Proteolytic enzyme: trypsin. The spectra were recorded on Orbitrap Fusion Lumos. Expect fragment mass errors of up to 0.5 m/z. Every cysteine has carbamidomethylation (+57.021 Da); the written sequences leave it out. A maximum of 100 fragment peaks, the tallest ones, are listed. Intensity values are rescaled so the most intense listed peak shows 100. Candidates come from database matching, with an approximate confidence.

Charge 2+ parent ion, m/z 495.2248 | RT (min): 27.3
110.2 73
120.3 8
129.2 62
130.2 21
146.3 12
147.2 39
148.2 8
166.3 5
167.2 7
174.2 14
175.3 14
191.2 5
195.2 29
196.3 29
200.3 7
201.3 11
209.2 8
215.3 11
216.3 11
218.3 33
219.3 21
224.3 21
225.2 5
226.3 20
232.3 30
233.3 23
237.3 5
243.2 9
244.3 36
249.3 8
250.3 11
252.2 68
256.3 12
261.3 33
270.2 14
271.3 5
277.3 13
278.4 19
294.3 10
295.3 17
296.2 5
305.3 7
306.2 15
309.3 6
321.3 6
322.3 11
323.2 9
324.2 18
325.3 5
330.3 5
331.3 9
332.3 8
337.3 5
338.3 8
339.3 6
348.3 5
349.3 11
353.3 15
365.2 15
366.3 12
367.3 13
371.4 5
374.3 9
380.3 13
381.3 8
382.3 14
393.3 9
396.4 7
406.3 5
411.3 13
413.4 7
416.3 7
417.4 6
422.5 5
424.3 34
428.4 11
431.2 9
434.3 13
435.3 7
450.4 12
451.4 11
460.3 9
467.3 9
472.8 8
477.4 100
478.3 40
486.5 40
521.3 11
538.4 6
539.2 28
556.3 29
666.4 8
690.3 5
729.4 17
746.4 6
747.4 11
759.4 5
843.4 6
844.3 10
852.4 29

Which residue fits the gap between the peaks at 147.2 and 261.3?
Observed difference: 114.1. Matching residue: asparagine (N). Residue mass: 114.0.

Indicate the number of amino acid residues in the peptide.
Peptide length = 8 residues.

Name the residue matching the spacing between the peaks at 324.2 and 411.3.
Peak-to-peak difference 87.1; matches serine (S), residue mass 87.0.

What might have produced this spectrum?
HGESQW[+3.9949]NK (0.90)

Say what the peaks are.
y1-H2O (129.2); y1 (147.2); a2 (167.2); b2 (195.2); y2-H2O (243.2); y2 (261.3); b3-H2O (306.2); b3 (324.2); b4-H2O (393.3); b4 (411.3); y3-NH3 (434.3); parent-H2O++ (486.5); b5-H2O (521.3); b5 (539.2); y5 (666.4); b6 (729.4); b7 (843.4); y7 (852.4)

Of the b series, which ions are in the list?
b2, b3, b4, b5, b6 and b7.

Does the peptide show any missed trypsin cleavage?
No missed sites.